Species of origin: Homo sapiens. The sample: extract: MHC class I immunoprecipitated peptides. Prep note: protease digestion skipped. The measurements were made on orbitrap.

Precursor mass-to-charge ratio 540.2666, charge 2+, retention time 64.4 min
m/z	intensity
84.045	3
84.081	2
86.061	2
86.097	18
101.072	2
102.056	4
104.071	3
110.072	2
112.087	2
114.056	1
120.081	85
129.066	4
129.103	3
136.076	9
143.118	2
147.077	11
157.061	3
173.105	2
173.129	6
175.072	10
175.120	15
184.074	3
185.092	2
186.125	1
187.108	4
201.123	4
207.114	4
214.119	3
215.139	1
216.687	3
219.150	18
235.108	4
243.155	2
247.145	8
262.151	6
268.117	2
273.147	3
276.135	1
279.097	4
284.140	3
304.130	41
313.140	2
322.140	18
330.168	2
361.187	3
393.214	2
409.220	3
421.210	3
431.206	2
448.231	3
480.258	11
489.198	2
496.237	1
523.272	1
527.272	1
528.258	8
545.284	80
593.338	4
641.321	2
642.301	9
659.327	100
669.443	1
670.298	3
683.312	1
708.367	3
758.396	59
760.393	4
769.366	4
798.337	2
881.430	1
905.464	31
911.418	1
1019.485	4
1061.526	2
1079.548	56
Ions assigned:
175.12  y1
262.15  y2
448.23  y3
545.28  y4
273.15  y4++
659.33  y5
330.17  y5++
758.40  y6
905.46  y7
175.07  b2
322.14  b3
421.21  b4
431.21  y3-NH3
527.27  y4-H2O
528.26  y4-NH3
641.32  y5-H2O
642.30  y5-NH3
157.06  b2-H2O
304.13  b3-H2O
147.08  a2
393.21  a4
186.13  internal VN-CO
207.11  internal SF-CO
214.12  internal VN
219.15  internal FV-CO
235.11  internal SF
247.15  internal FV
284.14  internal PW
361.19  internal FVN
112.09  Imm-R-NH3
120.08  Imm-F
Sequence: SSFVNPWSR
Confidence in the match: 0.99
Modifications: none
Precursor error: -0.9 ppm
Matched intensity: 74%
Backbone bonds with an ion: 7 of 8
Source protein: Period circadian protein homolog 3 (PER3, P56645)
Protein positions: 357-365
Species: Homo sapiens
Observed mass: 1078.519 Da